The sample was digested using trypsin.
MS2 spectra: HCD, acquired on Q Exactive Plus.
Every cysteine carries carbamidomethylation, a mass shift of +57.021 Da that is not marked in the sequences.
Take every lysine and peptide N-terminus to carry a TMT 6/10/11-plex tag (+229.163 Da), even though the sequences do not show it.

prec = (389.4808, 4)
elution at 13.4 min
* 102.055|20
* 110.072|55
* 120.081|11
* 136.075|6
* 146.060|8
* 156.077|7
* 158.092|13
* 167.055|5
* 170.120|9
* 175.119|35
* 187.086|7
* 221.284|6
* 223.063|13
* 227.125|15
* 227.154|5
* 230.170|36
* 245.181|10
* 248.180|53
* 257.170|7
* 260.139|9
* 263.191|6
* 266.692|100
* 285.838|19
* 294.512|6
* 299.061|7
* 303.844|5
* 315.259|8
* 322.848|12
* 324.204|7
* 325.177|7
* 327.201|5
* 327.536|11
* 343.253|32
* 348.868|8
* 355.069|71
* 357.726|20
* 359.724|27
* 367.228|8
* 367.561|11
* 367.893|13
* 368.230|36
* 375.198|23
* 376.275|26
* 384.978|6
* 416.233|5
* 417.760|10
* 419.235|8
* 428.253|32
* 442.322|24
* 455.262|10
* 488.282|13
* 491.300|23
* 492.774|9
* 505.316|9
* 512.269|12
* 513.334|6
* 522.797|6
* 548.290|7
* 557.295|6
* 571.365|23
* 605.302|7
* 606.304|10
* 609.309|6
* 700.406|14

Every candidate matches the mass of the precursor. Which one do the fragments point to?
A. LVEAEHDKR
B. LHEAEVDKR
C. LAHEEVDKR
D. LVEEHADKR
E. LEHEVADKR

Choice D (LVEEHADKR). The matched b and y ions number 9 for A, 5 for B, 5 for C, 14 for D and 7 for E.

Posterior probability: 99%
Ions assigned: 102.055 = imm(E); 110.072 = imm(H); 158.092 = y(1)-NH3; 175.119 = y(1); 230.170 = cleaved tag; 266.692 = y(2) 2+; 285.838 = y(5) 3+; 315.259 = a(1); 324.204 = y(3) 2+; 343.253 = b(1); 359.724 = y(4) 2+; 384.978 = parent-H2O 4+; 419.235 = b(5) 2+; 428.253 = y(5) 2+; 442.322 = b(2); 492.774 = y(6) 2+; 512.269 = b(7) 2+; 548.290 = y(7)-H2O 2+; 557.295 = y(7) 2+; 571.365 = b(3); 700.406 = b(4)